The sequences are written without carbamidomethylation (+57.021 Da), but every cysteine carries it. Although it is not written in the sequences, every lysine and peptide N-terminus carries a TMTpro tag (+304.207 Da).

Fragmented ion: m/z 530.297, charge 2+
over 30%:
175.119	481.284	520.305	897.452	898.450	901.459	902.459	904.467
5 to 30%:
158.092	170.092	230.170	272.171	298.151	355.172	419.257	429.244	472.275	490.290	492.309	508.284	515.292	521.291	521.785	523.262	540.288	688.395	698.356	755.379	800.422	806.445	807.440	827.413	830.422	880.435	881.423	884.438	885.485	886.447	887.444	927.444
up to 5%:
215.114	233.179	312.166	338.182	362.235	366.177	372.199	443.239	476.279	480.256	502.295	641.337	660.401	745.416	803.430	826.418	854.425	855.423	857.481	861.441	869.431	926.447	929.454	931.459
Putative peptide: GGTPAGS(-h2o)AR [fairly confident, 85%]
Molecular formula: C38[13C]7H75N13[15N]2O14
Calculated mass: 1058.5793 Da
Matched intensity: 27%
Bonds covered: 7 of 8
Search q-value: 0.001
Peaks accounted for: y1-NH3 at 158.092, y1 at 175.119, y3-NH3 at 298.151, y7-H2O 2+ at 312.166, y4-NH3 at 355.172, b1 at 362.235, PAGS(-h2o)A internal at 366.177, y4 at 372.199, b2 at 419.257, y5 at 443.239, a3 at 492.309, b3-H2O at 502.295, b3 at 520.305, prec-H2O 2+ at 521.291, prec-NH3 2+ at 521.785, y6-NH3 at 523.262, y6 at 540.288, y7 at 641.337, a5 at 660.401, b5 at 688.395, y8 at 698.356, b6 at 745.416

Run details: The origin of the sample is Homo sapiens. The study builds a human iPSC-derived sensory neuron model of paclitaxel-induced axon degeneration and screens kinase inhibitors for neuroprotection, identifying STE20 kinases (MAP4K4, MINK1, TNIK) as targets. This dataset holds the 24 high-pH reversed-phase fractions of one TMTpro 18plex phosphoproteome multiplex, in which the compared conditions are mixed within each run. Recorded for this sample: run type: fraction series; extract: Fe-NTA phosphopeptide enrichment; fraction: 9. The peptides come from proteins digested with trypsin. Instrument: Orbitrap Ascend, HCD.